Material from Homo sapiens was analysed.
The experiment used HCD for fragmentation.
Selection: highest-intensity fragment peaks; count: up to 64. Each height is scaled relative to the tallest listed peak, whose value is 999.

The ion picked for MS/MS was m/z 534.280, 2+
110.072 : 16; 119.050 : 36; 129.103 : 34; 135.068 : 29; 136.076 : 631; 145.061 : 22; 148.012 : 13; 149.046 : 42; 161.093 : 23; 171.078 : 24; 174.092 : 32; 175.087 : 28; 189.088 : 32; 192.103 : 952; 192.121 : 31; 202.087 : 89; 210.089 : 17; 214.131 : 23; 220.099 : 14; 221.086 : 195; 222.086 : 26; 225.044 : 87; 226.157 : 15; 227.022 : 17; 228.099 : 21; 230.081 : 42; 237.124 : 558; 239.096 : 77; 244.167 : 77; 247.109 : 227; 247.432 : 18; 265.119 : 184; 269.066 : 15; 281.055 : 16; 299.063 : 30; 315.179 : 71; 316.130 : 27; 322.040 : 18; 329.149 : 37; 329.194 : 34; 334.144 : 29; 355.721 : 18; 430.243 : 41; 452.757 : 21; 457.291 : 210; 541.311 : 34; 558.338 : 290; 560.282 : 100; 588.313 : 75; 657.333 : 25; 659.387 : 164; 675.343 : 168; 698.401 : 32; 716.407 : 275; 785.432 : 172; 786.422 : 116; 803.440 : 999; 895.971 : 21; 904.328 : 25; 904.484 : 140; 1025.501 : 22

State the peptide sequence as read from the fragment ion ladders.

At charge 2+, a precursor m/z of 534.280 gives a neutral mass of 1066.545 Da.

y series, read from the C-terminus, beginning at water plus a proton (19.018):
y2 244.167: +225.149 = a gap consistent with K + P
y4 457.291: +213.124 = a gap consistent with G + R, or N + V
y5 558.338: +101.047 = T
y6 659.387: +101.049 = T
y7 716.407: +57.020 = G
y8 803.440: +87.033 = S
y9 904.484: +101.044 = T
From the last y ion to the intact peptide (MH+): 163.07 = Y

These steps get as far as YTSGTT<gap 213.124><gap 225.149>, leaving the gaps open.

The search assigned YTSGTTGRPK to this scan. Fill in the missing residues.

Gap 213.124 -> GR (213.123)
Gap 225.149 -> PK (225.148)
Calculated mass 1066.541 Da; observed 1066.545 Da.

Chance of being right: 99%
Interpreted peaks:
mz,ion
244.167,y2
457.291,y4
558.338,y5
659.387,y6
716.407,y7
803.440,y8
904.484,y9
265.119,b2
129.103,y1-H2O
226.157,y2-H2O
541.311,y5-NH3
698.401,y7-H2O
785.432,y8-H2O
247.109,b2-H2O
334.144,b3-H2O
237.124,a2
145.061,SG internal
161.093,TS-CO internal
171.078,TS-H2O internal
189.088,TS internal
214.131,GR internal
315.179,TGR internal
136.076,imm Y